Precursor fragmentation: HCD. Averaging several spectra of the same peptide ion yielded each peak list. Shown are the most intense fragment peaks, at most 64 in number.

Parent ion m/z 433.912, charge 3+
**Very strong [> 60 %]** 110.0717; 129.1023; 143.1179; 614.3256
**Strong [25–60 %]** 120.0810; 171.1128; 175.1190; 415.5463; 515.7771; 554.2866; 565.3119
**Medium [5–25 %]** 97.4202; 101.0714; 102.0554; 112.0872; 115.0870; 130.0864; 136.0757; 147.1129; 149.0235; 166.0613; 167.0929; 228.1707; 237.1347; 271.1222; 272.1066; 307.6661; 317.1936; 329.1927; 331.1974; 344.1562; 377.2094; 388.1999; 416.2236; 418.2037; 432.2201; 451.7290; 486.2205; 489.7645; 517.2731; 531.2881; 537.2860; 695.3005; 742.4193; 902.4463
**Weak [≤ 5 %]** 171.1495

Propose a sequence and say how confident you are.
AVVKC[+57.0215]KPTSPGR, almost certain

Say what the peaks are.
175.12 is y1, 329.19 is y3, 416.22 is y4, 517.27 is y5, 614.33 is y6, 307.67 is y6²⁺, 742.42 is y7, 902.45 is y8, 451.73 is y8²⁺, 515.78 is y9²⁺, 565.31 is y10²⁺, 377.21 is y10³⁺, 171.11 is b2, 143.12 is a2, 228.17 is internal VK, 388.20 is internal VKC[+57.0215], 112.09 is R-NH3 immonium